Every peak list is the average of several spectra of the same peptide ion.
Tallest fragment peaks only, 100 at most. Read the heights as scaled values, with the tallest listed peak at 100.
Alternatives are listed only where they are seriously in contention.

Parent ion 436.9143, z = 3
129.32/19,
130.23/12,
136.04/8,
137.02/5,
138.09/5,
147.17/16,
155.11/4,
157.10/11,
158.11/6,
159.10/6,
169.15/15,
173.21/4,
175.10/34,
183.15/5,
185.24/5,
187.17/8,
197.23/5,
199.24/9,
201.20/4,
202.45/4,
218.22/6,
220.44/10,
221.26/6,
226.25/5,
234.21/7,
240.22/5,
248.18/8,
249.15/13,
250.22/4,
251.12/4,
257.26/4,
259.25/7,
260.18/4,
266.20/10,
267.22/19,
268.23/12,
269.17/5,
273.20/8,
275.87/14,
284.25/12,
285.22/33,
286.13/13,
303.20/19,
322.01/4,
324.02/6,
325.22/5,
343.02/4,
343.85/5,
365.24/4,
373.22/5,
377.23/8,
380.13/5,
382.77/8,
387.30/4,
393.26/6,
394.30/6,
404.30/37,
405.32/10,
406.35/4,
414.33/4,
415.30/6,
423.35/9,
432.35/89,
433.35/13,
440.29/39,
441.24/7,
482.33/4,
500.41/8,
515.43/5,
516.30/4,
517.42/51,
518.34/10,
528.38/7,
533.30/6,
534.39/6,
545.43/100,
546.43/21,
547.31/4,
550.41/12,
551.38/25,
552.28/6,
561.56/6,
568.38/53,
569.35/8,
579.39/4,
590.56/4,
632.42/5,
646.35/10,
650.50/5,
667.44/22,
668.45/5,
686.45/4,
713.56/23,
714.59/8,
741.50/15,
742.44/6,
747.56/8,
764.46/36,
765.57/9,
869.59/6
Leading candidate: RQFLPVQHQR
Confidence: 99%
Modified residues: none | Explained intensity: 55% | Cleavages seen: 8 of 9
Assignments: {"y1": 175.10, "a2": 257.26, "b2-H2O": 267.22, "b2": 285.22, "y2": 303.20, "y6++": 382.77, "a3": 404.30, "b3-NH3": 415.30, "b3": 432.35, "b3 M+1": 433.35, "y3": 440.29, "y3 M+1": 441.24, "a4": 517.42, "b4-NH3": 528.38, "b4": 545.43, "b4 M+1": 546.43, "y4-H2O": 550.41, "y4": 568.38, "y4 M+1": 569.35, "y5": 667.44, "y5 M+1": 668.45, "b6": 741.50, "b6 M+1": 742.44, "y6": 764.46, "y6 M+1": 765.57, "b7": 869.59}

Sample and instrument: The sample material stems from Zea mays. The spectra were recorded with HCD fragmentation. Fragment masses are of low resolution, good to about 0.5 m/z.